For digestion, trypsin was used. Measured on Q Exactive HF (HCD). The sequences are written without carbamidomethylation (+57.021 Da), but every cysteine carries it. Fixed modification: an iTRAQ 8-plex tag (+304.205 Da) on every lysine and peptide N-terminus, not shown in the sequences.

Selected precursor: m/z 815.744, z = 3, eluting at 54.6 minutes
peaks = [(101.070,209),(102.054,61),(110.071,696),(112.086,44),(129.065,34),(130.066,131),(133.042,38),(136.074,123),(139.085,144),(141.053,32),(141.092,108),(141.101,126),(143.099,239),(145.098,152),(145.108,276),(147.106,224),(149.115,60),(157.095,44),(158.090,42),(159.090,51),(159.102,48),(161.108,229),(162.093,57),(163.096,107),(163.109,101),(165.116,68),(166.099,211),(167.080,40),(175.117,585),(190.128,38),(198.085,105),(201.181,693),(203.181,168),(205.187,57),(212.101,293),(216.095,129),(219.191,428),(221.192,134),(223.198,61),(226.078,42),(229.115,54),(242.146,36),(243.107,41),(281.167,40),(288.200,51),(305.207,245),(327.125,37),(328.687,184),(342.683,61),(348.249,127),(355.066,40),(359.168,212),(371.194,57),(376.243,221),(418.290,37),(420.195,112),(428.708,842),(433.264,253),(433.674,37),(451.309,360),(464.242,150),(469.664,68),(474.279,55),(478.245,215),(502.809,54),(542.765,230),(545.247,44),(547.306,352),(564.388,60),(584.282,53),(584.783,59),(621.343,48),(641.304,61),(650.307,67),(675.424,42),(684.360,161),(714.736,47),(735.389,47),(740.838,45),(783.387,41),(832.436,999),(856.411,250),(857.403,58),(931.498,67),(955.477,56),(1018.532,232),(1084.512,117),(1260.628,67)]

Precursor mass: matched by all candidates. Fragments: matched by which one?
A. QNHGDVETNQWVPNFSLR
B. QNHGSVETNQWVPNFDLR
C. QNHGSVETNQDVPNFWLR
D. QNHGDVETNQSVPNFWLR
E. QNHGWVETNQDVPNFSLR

D
b and y ions matched: 15 for A, 6 for B, 11 for C, 20 for D and 7 for E.

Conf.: 99%
Labelled peaks: 101.07 imm Q, 102.05 imm E, 110.07 imm H, 112.09 imm R-NH3, 158.09 y1-NH3, 159.09 imm W, 175.12 y1, 198.09 internal TN-H2O, 212.10 internal PN, 216.10 internal TN, 229.12 internal VE, 243.11 internal NQ, 288.20 y2, 305.21 whole tag, 342.68 b3^2, 359.17 internal PNF, 371.19 b4^2, 420.20 b5-NH3^2, 428.71 b5^2, 433.26 b1, 474.28 y3, 478.25 b6^2, 542.77 b7^2, 545.25 internal PNFW, 547.31 b2, 584.28 b8-H2O^2, 584.78 b8-NH3^2, 621.34 y4, 641.30 b9-H2O^2, 650.31 b9^2, 684.36 b3, 735.39 y5, 832.44 y6, 856.41 b5, 931.50 y7, 955.48 b6, 1018.53 y8, 1084.51 b7, 1260.63 y10